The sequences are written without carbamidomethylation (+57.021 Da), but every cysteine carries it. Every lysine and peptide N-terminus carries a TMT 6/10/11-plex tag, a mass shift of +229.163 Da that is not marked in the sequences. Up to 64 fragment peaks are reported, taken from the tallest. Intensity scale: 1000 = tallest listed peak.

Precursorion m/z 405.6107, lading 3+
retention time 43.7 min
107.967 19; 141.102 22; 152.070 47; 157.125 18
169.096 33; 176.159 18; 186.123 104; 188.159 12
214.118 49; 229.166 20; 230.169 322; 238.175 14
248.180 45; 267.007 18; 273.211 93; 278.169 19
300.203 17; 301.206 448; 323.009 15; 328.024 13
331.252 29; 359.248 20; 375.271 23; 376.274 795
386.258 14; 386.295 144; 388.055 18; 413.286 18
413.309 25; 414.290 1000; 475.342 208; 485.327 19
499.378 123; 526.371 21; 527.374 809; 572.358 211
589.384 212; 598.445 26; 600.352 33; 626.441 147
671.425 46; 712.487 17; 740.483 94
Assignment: ALLVNVK
P(correct): 99%
PTMs: only the fixed ones; Theoretical neutral mass: 1213.8164 Da; Matched intensity: 90%; Measured neutral mass: 1213.810 Da
Annotated peaks: internal-VN-CO = 186.12; internal-VN = 214.12; intact tag = 230.17; y2^2+ = 238.18; a1 = 273.21; b1 = 301.21; y1-NH3 = 359.25; y1 = 376.27; a2 = 386.30; b2 = 414.29; y2 = 475.34; a3 = 499.38; b3 = 527.37; y3-NH3 = 572.36; y3 = 589.38; a4 = 598.45; b4 = 626.44; y4-NH3 = 671.43; a5 = 712.49; b5 = 740.48

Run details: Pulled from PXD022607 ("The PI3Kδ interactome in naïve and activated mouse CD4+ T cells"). The sample was obtained from Mus musculus. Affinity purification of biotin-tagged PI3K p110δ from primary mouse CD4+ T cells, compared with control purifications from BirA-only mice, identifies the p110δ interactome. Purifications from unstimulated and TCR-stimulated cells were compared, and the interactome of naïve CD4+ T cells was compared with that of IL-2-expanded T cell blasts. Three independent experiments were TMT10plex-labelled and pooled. The sample: material: CD4+ T cell blasts; extract: streptavidin affinity purification; mixed: p110δ-AviTag vs control pull-down, unstimulated vs TCR-stimulated. Protein cleavage by trypsin. Acquired on Q Exactive Plus with HCD.